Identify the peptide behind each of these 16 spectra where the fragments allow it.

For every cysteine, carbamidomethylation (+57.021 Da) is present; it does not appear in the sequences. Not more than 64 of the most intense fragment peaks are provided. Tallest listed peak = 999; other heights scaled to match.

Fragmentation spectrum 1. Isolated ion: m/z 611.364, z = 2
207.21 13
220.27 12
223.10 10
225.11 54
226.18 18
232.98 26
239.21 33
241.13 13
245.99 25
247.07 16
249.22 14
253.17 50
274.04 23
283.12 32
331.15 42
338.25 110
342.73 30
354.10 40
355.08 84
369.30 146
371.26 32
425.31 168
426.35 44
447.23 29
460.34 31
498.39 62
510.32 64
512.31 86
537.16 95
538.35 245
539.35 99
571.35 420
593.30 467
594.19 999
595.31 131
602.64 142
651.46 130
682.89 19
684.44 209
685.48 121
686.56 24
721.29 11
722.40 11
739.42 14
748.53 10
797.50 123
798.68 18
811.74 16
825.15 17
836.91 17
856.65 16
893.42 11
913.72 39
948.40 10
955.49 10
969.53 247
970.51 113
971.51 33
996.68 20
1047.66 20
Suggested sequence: (+26.02)-LLGDLLPEAVR
Confidence: 90%
Also possible: none found
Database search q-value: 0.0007
Peak annotations: 225.11 -> a2; 253.17 -> b2; 342.73 -> y6 2+; 425.31 -> b4; 426.35 -> b4 isotope; 510.32 -> a5; 538.35 -> b5; 539.35 -> b5 isotope; 571.35 -> y5; 602.64 -> prec-H2O 2+; 651.46 -> b6; 684.44 -> y6; 685.48 -> y6 isotope; 748.53 -> b7; 797.50 -> y7; 798.68 -> y7 isotope; 969.53 -> y9; 970.51 -> y9 isotope; 1047.66 -> b10

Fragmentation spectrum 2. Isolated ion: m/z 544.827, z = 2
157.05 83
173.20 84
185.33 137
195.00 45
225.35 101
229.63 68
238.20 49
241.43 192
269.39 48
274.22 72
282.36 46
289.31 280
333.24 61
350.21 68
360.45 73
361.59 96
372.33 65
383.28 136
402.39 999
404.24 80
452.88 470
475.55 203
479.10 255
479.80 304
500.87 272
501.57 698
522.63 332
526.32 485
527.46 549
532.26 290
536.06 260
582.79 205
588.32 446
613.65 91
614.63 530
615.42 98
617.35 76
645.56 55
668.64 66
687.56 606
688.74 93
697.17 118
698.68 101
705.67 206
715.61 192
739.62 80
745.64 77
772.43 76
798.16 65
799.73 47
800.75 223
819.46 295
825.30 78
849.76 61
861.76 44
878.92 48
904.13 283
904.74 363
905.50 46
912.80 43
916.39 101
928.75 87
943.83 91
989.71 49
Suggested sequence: AIFE(+14.02)IVLNR
Confidence: 90%
Also possible: none found
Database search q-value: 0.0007
Peak annotations: 185.33 -> b2; 289.31 -> y2; 402.39 -> y3; 452.88 -> y7 2+; 475.55 -> b4; 501.57 -> y4; 536.06 -> prec-H2O 2+; 588.32 -> b5; 614.63 -> y5; 687.56 -> b6; 688.74 -> b6 isotope; 739.62 -> y6-H2O; 800.75 -> b7; 904.74 -> y7

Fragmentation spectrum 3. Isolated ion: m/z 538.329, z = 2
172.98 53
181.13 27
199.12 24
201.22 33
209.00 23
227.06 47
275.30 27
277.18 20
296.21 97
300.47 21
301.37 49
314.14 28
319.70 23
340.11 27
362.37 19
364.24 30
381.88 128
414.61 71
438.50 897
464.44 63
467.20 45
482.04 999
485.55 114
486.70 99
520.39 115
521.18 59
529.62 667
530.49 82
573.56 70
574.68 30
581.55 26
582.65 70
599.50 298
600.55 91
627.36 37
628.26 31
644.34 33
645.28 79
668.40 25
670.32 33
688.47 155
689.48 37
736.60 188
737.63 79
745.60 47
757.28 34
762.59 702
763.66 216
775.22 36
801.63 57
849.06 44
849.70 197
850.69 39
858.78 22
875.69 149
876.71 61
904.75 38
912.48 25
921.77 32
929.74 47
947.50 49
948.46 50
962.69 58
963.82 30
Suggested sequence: unidentified

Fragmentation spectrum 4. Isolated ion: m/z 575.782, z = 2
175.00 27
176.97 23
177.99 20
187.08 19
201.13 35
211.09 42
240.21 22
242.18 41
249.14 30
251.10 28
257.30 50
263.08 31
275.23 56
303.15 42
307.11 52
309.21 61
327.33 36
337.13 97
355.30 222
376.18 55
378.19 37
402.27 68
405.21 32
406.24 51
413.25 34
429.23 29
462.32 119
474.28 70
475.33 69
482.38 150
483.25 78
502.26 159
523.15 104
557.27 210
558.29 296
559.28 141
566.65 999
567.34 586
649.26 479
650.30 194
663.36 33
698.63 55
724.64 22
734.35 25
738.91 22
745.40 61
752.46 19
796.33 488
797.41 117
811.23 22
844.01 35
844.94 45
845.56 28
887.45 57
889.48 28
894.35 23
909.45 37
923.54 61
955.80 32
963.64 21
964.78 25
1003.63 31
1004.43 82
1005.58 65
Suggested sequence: (+26.02)-GGTLFGGEVCK
Confidence: 90%
Also possible: none found
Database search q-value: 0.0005
Peak annotations: 242.18 -> b3; 307.11 -> y2; 337.13 -> b4-H2O; 355.30 -> b4; 406.24 -> y3; 474.28 -> a5; 502.26 -> b5; 566.65 -> prec-H2O 2+; 649.26 -> y6; 650.30 -> y6 isotope; 745.40 -> b8; 796.33 -> y7; 797.41 -> y7 isotope; 909.45 -> y8; 1004.43 -> b10; 1005.58 -> b10 isotope

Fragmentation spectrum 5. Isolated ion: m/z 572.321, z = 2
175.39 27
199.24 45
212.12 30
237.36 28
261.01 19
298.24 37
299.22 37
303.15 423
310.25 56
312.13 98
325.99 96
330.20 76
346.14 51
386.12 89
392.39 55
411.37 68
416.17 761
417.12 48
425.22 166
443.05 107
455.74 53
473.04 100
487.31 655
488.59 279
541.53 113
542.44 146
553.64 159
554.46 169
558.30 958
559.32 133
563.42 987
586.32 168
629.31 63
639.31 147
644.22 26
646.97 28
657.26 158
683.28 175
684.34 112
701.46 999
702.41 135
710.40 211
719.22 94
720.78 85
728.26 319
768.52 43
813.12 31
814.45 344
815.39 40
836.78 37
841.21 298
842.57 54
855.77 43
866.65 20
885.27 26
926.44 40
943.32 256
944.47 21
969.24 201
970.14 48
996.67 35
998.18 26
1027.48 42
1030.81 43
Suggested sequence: LSELE(+14.02)AALQR
Confidence: 90%
Also possible: none found
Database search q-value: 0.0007
Peak annotations: 303.15 -> y2; 312.13 -> b3-H2O; 330.20 -> b3; 416.17 -> y3; 417.12 -> y3 isotope; 425.22 -> b4-H2O; 443.05 -> b4; 487.31 -> y4; 558.30 -> y5; 559.32 -> y5 isotope; 563.42 -> prec-H2O 2+; 586.32 -> b5; 629.31 -> a6; 639.31 -> b6-H2O; 657.26 -> b6; 683.28 -> y6-H2O; 701.46 -> y6; 702.41 -> y6 isotope; 710.40 -> b7-H2O; 728.26 -> b7; 814.45 -> y7; 815.39 -> y7 isotope; 841.21 -> b8; 926.44 -> y8-NH3; 943.32 -> y8; 944.47 -> y8 isotope; 969.24 -> b9; 970.14 -> b9 isotope

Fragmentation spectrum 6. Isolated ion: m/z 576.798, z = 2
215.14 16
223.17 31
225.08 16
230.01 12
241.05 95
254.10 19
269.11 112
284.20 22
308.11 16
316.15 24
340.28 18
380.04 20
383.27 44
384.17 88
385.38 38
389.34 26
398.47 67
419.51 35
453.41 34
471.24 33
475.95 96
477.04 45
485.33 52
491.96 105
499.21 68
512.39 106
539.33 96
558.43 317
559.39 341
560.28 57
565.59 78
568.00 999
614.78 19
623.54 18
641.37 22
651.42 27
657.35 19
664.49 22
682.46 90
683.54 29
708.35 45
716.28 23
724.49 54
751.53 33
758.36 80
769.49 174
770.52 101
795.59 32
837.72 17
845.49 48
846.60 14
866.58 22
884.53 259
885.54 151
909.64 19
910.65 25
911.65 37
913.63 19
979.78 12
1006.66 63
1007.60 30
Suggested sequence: (+26.02)-ELDSGLEVHK
Confidence: 90%
Also possible: none found
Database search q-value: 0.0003
Peak annotations: 241.05 -> a2; 269.11 -> b2; 284.20 -> y2; 383.27 -> y3; 384.17 -> b3; 453.41 -> b4-H2O; 471.24 -> b4; 512.39 -> y4; 568.00 -> prec-H2O 2+; 641.37 -> b6; 664.49 -> y6-H2O; 682.46 -> y6; 683.54 -> y6 isotope; 751.53 -> y7-H2O; 769.49 -> y7; 866.58 -> y8-H2O; 884.53 -> y8; 885.54 -> y8 isotope; 1006.66 -> b9; 1007.60 -> b9 isotope

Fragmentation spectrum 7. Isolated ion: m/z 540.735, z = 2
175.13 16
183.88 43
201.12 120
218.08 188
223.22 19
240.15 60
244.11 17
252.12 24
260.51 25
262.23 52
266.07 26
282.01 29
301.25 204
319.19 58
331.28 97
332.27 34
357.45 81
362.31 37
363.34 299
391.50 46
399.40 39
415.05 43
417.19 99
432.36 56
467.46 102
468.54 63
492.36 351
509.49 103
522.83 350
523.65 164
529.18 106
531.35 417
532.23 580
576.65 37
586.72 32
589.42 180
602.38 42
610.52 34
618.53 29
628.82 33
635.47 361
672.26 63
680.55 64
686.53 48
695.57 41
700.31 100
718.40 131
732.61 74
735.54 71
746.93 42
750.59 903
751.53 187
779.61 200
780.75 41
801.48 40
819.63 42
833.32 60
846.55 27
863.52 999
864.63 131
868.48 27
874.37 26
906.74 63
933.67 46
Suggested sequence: GCLDE(+14.02)ETSR
Confidence: 90%
Also possible: none found
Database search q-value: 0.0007
Peak annotations: 175.13 -> y1; 201.12 -> b2-NH3; 218.08 -> b2; 262.23 -> y2; 331.28 -> b3; 363.34 -> y3; 432.36 -> y7 2+; 492.36 -> y4; 531.35 -> prec-H2O 2+; 589.42 -> b5; 635.47 -> y5; 700.31 -> b6-H2O; 718.40 -> b6; 750.59 -> y6; 751.53 -> y6 isotope; 801.48 -> b7-H2O; 846.55 -> y7-NH3; 863.52 -> y7; 864.63 -> y7 isotope

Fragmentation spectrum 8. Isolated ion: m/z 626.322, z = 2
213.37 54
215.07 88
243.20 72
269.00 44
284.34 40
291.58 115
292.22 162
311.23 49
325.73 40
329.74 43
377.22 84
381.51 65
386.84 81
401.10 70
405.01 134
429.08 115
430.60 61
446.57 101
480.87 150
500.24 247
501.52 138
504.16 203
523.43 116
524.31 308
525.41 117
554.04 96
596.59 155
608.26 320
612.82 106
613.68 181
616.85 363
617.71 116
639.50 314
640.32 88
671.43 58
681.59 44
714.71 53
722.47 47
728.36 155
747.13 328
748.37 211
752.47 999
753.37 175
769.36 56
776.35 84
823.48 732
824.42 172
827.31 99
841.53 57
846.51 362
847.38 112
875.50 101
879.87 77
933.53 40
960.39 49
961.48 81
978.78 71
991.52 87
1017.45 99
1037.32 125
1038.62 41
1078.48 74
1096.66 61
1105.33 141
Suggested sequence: ITDVALDFW(+15.99)R
Confidence: 75%
Also possible: none found
Peak annotations: 215.07 -> b2; 377.22 -> y2; 429.08 -> b4; 500.24 -> b5; 524.31 -> y3; 525.41 -> y3 isotope; 616.85 -> prec-H2O 2+; 639.50 -> y4; 640.32 -> y4 isotope; 728.36 -> b7; 752.47 -> y5; 753.37 -> y5 isotope; 823.48 -> y6; 824.42 -> y6 isotope; 875.50 -> b8; 1037.32 -> y8

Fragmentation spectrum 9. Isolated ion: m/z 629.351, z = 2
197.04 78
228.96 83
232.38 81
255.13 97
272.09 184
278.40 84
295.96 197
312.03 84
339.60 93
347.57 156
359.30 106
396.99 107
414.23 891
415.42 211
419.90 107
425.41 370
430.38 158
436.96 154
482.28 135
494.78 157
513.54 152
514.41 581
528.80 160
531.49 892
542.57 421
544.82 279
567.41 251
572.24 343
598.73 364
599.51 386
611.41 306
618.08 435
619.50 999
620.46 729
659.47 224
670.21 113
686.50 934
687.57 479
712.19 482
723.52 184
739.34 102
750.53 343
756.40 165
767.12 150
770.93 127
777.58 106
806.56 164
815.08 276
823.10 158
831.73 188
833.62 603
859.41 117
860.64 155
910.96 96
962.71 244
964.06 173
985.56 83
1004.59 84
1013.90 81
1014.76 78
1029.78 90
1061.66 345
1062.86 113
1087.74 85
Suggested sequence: (+26.02)-GIVEFSGKPAAR
Confidence: 80%
Also possible: none found
Peak annotations: 278.40 -> b3-H2O; 414.23 -> y4; 415.42 -> y4 isotope; 425.41 -> b4; 531.49 -> y10 2+; 542.57 -> y5 or b11 2+; 599.51 -> y6; 659.47 -> b6; 686.50 -> y7; 687.57 -> y7 isotope; 833.62 -> y8; 962.71 -> y9; 1061.66 -> y10

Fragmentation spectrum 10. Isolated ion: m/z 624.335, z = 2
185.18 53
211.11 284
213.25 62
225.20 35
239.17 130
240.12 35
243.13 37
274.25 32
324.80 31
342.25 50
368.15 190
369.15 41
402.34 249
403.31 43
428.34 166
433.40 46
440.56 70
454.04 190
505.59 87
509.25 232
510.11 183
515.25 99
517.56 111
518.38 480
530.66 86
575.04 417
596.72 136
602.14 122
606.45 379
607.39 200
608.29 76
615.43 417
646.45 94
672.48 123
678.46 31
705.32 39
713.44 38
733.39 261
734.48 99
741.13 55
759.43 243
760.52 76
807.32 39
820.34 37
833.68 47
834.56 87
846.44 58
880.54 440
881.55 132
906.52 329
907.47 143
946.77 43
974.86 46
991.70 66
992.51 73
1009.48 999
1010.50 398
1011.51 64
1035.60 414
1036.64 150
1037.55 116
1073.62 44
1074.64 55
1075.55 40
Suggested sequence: no confident match

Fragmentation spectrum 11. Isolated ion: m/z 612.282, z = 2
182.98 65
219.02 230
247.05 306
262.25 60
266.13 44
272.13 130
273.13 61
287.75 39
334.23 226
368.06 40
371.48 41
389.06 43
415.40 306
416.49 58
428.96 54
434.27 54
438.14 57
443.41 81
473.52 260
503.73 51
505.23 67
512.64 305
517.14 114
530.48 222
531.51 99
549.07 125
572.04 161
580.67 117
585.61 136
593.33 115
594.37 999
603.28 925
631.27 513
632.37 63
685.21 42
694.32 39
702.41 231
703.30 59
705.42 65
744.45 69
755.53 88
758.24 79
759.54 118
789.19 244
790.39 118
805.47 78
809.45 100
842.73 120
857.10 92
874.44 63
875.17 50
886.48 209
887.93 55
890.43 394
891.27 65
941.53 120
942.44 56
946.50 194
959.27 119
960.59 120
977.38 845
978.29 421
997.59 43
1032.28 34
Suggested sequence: M(+15.99)VSTSATDE(+14.02)PR
Confidence: 90%
Also possible: none found
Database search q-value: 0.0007
Peak annotations: 219.02 -> a2; 247.05 -> b2; 272.13 -> y2; 334.23 -> b3; 415.40 -> y3; 416.49 -> y3 isotope; 593.33 -> b6; 603.28 -> prec-H2O 2+; 631.27 -> y5; 632.37 -> y5 isotope; 685.21 -> y6-NH3; 694.32 -> b7; 702.41 -> y6; 703.30 -> y6 isotope; 789.19 -> y7; 790.39 -> y7 isotope; 809.45 -> b8; 890.43 -> y8; 891.27 -> y8 isotope; 977.38 -> y9; 978.29 -> y9 isotope

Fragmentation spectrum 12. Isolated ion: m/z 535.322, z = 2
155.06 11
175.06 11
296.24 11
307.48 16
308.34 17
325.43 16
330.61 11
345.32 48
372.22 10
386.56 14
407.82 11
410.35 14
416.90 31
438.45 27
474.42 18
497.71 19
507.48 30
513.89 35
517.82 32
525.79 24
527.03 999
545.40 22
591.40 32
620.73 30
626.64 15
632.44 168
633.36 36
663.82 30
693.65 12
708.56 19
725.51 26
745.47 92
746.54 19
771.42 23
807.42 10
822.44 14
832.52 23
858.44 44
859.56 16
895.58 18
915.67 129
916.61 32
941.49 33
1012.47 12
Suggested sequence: (+26.02)-KGLLSAEVAR
Confidence: 90%
Also possible: none found
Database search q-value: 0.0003
Peak annotations: 345.32 -> y3; 438.45 -> b4; 507.48 -> b5-H2O; 545.40 -> y5; 632.44 -> y6; 633.36 -> y6 isotope; 725.51 -> b7; 745.47 -> y7; 746.54 -> y7 isotope; 895.58 -> b9; 915.67 -> y9; 916.61 -> y9 isotope

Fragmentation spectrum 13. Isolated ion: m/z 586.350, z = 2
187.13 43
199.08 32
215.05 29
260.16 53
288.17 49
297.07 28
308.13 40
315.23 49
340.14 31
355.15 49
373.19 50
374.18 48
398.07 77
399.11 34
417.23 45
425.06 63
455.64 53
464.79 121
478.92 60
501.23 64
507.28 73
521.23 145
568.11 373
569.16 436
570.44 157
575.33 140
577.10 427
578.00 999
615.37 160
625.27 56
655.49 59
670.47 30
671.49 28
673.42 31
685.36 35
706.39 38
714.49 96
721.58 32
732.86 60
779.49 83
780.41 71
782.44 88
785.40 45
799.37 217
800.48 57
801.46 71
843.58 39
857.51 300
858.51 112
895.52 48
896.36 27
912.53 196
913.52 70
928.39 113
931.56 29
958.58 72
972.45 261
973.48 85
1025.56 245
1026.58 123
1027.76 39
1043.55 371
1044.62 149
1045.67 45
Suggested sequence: KADE(+14.02)VLEILK
Confidence: 90%
Also possible: none found
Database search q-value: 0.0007
Peak annotations: 260.16 -> y2; 297.07 -> b3-H2O; 315.23 -> b3; 355.15 -> y3-H2O; 373.19 -> y3; 577.10 -> prec-H2O 2+; 615.37 -> y5; 670.47 -> b6; 714.49 -> y6; 782.44 -> b7-NH3; 799.37 -> b7; 800.48 -> b7 isotope; 857.51 -> y7; 858.51 -> y7 isotope; 895.52 -> b8-NH3; 896.36 -> b8-NH3 isotope; 912.53 -> b8; 913.52 -> b8 isotope; 972.45 -> y8; 973.48 -> y8 isotope; 1025.56 -> b9; 1043.55 -> y9; 1044.62 -> y9 isotope

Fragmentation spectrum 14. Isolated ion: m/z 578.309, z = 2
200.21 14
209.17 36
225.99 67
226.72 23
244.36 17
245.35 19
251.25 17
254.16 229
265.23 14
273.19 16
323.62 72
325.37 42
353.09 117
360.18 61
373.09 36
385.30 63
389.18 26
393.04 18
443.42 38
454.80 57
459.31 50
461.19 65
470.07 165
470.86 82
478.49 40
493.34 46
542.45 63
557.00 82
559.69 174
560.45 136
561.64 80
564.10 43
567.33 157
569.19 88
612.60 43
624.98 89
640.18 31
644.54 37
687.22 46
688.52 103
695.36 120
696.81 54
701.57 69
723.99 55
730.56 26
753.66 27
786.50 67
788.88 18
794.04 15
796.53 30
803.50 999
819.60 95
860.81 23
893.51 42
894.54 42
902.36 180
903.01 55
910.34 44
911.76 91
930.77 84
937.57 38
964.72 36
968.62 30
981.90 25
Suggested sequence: (+26.02)-NLVDNITGQR
Confidence: 85%
Also possible: none found
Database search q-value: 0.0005
Peak annotations: 225.99 -> a2; 254.16 -> b2; 353.09 -> b3; 360.18 -> y3; 461.19 -> y4; 569.19 -> prec-H2O 2+; 688.52 -> y6; 695.36 -> b6; 796.53 -> b7; 803.50 -> y7; 902.36 -> y8

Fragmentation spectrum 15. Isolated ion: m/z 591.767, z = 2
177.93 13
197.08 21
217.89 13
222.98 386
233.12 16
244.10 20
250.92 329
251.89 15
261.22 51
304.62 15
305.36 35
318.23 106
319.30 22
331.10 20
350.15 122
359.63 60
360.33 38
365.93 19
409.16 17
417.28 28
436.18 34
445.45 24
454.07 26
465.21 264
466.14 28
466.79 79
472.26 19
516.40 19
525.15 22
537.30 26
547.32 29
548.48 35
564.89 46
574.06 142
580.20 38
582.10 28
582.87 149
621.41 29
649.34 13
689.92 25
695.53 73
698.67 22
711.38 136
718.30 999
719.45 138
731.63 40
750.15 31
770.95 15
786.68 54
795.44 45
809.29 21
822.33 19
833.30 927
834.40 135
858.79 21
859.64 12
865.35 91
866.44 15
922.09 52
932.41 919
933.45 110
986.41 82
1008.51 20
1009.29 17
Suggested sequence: SYVDPSTDE(+14.02)R
Confidence: 90%
Also possible: none found
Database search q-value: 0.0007
Peak annotations: 222.98 -> a2; 250.92 -> b2; 318.23 -> y2; 350.15 -> b3; 359.63 -> y6 2+; 417.28 -> y7 2+; 465.21 -> b4; 466.14 -> b4 isotope; 466.79 -> y8 2+; 582.87 -> prec-H2O 2+; 718.30 -> y6; 719.45 -> y6 isotope; 833.30 -> y7; 834.40 -> y7 isotope; 865.35 -> b8; 866.44 -> b8 isotope; 932.41 -> y8; 933.45 -> y8 isotope

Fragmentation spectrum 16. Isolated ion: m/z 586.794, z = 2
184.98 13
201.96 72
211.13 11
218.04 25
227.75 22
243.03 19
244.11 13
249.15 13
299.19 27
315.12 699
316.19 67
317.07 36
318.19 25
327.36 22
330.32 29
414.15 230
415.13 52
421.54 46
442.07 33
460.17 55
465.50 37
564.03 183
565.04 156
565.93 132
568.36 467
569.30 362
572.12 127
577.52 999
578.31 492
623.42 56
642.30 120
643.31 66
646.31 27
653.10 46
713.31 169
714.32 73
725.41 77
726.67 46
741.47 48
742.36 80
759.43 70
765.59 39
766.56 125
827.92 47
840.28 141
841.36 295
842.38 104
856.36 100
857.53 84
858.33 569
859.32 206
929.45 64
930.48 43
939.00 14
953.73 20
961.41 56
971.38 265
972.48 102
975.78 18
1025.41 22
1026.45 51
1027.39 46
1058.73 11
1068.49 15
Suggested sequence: NSDE(+14.02)ADLVPAK
Confidence: 90%
Also possible: none found
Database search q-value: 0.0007
Peak annotations: 184.98 -> b2-NH3; 201.96 -> b2; 218.04 -> y2; 315.12 -> y3; 414.15 -> y4; 415.13 -> y4 isotope; 442.07 -> b4-H2O; 460.17 -> b4; 577.52 -> prec-H2O 2+; 642.30 -> y6; 643.31 -> y6 isotope; 713.31 -> y7; 714.32 -> y7 isotope; 840.28 -> b8-H2O; 841.36 -> b8-NH3; 842.38 -> b8-NH3 isotope; 856.36 -> y8; 858.33 -> b8; 859.32 -> b8 isotope; 971.38 -> y9; 972.48 -> y9 isotope; 1026.45 -> b10

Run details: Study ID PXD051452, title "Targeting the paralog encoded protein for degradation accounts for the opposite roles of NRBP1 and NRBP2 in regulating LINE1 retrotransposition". The specimen is from Homo sapiens. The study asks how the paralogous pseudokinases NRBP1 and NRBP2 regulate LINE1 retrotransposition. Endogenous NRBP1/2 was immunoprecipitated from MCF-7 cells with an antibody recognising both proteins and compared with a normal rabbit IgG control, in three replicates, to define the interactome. The peptides result from digestion with trypsin. The fragment scans are low resolution (about ±0.5 m/z).